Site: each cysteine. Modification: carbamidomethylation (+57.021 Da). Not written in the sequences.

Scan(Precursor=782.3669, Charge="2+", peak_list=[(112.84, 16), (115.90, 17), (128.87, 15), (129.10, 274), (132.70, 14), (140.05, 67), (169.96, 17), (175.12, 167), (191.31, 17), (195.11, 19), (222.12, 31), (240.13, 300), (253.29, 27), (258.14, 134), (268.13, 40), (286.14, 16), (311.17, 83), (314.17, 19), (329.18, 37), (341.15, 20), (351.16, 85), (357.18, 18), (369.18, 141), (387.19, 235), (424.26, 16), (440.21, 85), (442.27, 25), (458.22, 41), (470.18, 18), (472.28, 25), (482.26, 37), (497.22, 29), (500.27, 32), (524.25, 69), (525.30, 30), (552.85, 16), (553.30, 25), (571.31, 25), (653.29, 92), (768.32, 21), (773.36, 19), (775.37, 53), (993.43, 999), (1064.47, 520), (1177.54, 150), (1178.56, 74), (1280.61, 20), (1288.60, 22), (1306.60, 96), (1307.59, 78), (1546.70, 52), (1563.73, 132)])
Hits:
- EKEIAPQDESFDR (99%)
Modified residues: none; Elemental formula: C66H102N18O26; Monoisotopic mass: 1562.7213 Da; Bonds covered: 8 of 12; Protein: Glycine--tRNA ligase (NEMVEDRAFT_v1g162025, A7RRU7); Taxon: Nematostella vectensis; Measured neutral mass: 1562.719 Da; Order taken from the database: E1-K2, P6-Q7, S10-D12
Interpreted peaks: {"175.12": "y(1) +R", "524.25": "y(4) +SFD", "653.29": "y(5) +E", "768.32": "y(6) +D", "993.43": "y(8) +PQ", "497.22": "y(8)²⁺", "1064.47": "y(9) +A", "1177.54": "y(10) +I", "1306.60": "y(11) +E", "258.14": "b(2) +EK", "387.19": "b(3) +E", "500.27": "b(4) +I", "571.31": "b(5) +A", "240.13": "b(2)-H2O", "369.18": "b(3)-H2O", "482.26": "b(4)-H2O", "553.30": "b(5)-H2O", "472.28": "a(4)", "773.36": "parent-H2O²⁺", "1563.73": "parent", "314.17": "internal EIA", "341.15": "internal PQD", "442.27": "internal KEIA"}

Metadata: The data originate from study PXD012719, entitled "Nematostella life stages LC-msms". This sample is of Nematostella vectensis origin. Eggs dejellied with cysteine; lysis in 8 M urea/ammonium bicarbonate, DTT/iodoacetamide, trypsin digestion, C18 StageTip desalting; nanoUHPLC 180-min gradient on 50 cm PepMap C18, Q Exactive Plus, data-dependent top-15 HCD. The protease here was trypsin. Note that fragments of known charge are reported as if singly charged.